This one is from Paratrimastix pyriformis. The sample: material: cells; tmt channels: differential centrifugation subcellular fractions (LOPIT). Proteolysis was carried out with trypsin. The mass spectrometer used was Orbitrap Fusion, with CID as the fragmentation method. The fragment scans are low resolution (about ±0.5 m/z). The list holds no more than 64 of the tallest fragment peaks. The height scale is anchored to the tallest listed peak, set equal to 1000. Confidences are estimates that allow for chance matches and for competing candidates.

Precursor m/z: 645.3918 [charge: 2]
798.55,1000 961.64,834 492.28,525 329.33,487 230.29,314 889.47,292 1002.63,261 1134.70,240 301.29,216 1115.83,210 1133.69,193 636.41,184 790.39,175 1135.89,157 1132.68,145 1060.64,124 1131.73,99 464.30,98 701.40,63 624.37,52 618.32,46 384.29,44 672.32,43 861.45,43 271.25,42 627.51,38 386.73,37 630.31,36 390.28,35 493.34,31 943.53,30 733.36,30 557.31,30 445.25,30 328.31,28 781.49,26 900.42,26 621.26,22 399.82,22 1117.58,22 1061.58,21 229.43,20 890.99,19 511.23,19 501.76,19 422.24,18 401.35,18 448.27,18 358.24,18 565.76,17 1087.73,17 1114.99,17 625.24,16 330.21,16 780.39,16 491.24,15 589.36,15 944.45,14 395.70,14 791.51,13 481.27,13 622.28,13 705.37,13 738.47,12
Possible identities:
  [+229.1629]-VYPGSGVLLR | confident, 99%
Formula: C57[13C]4H101N14[15N]O15; Monoisotopic mass: 1288.7706 Da; Precursor mass error: -1.2 ppm; Bond coverage: 8 of 9; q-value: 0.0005; Species: Paratrimastix pyriformis; Observed mass: 1288.769 Da; Stretches of unproven order: G4-S5
Marked peaks: 557.31 y5, 701.40 y7, 798.55 y8, 399.82 y8^2, 961.64 y9, 329.33 b1, 492.28 b2, 733.36 b5, 790.39 b6, 889.47 b7, 1002.63 b8, 1115.83 b9, 271.25 y2-17, 384.29 y3-17, 627.51 y6-17, 781.49 y8-17, 943.53 y9-18, 301.29 a1, 464.30 a2, 618.32 a4, 861.45 a7, 636.41 precursor-18^2, 493.34 b2 13C, 791.51 b6 13C, 944.45 y9-18 13C